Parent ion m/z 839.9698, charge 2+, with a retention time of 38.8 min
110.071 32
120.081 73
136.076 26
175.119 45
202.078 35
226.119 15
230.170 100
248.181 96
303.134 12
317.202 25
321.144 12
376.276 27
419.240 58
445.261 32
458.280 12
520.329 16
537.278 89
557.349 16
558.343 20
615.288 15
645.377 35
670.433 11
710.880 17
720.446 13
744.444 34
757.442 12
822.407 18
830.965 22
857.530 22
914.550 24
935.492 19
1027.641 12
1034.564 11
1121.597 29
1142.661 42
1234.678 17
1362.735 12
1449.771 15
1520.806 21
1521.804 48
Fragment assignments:
m/z 120.08: Imm-F
m/z 175.12: y(1)
m/z 230.17: intact tag
m/z 317.20: b(1)
m/z 445.26: b(2)
m/z 537.28: y(4)
m/z 558.34: b(3)
m/z 645.38: b(4)
m/z 744.44: b(5)
m/z 822.41: y(7)
m/z 830.97: prec-H2O++
m/z 857.53: b(6)
m/z 914.55: b(7)
m/z 935.49: y(8)
m/z 1027.64: b(8)
m/z 1034.56: y(9)
m/z 1121.60: y(10)
m/z 1142.66: b(9)
m/z 1234.68: y(11)
m/z 1362.74: y(12)
Best match: (tmt)-SQLSVLGIDFSQR (near certain)
Molecular formula: C71[13C]4H124N19[15N]O23
Theoretical neutral mass: 1677.9253 Da
Intensity explained: 57%
Bond coverage: 10 of 12
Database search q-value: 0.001
Order not shown by the fragments: F10-Q12

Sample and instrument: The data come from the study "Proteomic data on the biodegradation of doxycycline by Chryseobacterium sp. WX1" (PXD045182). Organism(s): Chryseobacterium sp. P567. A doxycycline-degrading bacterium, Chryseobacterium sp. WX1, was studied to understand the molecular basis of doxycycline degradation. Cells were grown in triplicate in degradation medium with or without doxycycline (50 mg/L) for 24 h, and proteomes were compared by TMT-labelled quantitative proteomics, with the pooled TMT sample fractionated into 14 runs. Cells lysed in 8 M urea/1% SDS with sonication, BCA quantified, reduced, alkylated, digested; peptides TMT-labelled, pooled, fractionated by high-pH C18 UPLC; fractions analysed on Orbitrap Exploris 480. Sample details: strain: WX1; material: cells; time: 24 h; medium: doxycycline degradation medium. Cleavage enzyme: trypsin. Recorded with HCD fragmentation (instrument: Orbitrap Exploris 480).